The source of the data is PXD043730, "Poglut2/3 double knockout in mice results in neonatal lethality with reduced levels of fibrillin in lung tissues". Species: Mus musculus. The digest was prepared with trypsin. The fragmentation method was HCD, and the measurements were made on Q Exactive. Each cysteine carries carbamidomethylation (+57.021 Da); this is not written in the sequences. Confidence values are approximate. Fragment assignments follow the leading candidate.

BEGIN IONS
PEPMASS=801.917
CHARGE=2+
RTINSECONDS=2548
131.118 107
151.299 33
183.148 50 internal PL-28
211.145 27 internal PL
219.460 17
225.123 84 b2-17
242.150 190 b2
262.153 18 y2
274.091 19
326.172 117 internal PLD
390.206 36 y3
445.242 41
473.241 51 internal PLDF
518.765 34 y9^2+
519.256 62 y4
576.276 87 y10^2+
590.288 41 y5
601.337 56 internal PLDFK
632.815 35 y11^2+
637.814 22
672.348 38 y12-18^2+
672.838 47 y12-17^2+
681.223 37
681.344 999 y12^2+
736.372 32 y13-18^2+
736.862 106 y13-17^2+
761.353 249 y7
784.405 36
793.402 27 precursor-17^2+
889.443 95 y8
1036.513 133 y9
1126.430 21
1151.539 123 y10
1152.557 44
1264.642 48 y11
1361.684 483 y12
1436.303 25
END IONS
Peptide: LQPLDFKGNAEQSR
How sure: firm, 99%
Other contenders: nothing close
Modified residues: none; Formula: C69H111N21O23; Theoretical neutral mass: 1601.8162 Da; Share of listed intensity explained: 89%; Bond coverage: 10 of 13; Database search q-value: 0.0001